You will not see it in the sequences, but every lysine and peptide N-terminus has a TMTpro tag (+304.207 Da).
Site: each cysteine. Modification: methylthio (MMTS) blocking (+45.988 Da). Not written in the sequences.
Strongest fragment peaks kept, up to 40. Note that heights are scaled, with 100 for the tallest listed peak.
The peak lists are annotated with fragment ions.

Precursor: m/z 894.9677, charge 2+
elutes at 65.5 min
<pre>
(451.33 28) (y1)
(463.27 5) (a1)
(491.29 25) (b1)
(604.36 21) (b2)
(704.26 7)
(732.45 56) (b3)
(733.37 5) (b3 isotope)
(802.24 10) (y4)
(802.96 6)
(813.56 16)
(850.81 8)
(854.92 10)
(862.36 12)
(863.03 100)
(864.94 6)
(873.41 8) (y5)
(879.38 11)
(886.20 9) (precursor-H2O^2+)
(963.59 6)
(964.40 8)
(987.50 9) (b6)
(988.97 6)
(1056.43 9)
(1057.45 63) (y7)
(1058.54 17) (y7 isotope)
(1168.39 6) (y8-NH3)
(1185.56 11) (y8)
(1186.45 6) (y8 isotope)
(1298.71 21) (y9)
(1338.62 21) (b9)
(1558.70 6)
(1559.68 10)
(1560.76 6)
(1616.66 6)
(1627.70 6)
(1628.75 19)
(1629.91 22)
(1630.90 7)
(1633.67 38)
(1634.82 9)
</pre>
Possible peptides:
  WIQPSASCDK - 99%
PTMs: only the fixed ones; Formula: C66[13C]14H127N15[15N]4O22S2; Precursor error: +0.7 ppm; Matched intensity: 49%; Protein: Inner nuclear membrane protein Man1 (LEMD3, Q9Y2U8); Residues: 747-756; Protein's organism: Homo sapiens; Residues the ladder does not order: P4-S5, S7-D9

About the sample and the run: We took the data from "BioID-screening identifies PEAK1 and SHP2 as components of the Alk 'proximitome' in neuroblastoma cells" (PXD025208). The sample derives from Homo sapiens. Sample details: strain: neuroblastoma cell line expressing inducible ALK-BirA*; material: cells; extract: streptavidin pull-down of biotinylated proteins. Proteolysis: trypsin. Instrument = Orbitrap Fusion Lumos; fragmentation = CID. The fragment scans are low resolution (about ±0.5 m/z).